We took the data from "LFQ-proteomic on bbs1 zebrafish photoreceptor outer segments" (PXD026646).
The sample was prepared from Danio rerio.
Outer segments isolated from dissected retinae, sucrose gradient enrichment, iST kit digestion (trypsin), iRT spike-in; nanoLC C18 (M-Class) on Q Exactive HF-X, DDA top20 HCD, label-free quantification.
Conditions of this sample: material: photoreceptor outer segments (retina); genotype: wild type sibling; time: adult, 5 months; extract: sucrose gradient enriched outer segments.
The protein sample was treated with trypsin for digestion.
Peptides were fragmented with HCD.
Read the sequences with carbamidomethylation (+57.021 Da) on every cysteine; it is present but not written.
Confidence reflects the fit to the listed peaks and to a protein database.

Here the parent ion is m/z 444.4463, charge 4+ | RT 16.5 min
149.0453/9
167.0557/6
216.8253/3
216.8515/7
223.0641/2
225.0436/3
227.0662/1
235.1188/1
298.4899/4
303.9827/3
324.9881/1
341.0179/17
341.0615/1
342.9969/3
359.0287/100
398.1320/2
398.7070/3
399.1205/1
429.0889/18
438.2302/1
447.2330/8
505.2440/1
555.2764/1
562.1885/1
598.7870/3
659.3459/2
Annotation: 659.3459 (y6); 398.7070 (y7²⁺); 447.2330 (y8²⁺); 298.4899 (y8³⁺); 555.2764 (y10²⁺); 598.7870 (y11²⁺); 438.2302 (y8-H2O²⁺); 227.0662 (b2-NH3); 398.1320 (b4-H2O)
Best candidate: QDGDYSTDPHSRPGDK 0.90
Chemical formula: C72H107N23O30
Calculated mass: 1773.7554 Da
Error: +0.4 ppm
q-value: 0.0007
Protein: 2-oxoadipate dehydrogenase complex component E1 (dhtkd1, Q5PRA2)
Taxon: Danio rerio
Order not shown by the fragments: Q1-Y5, T7-D8, S11-K16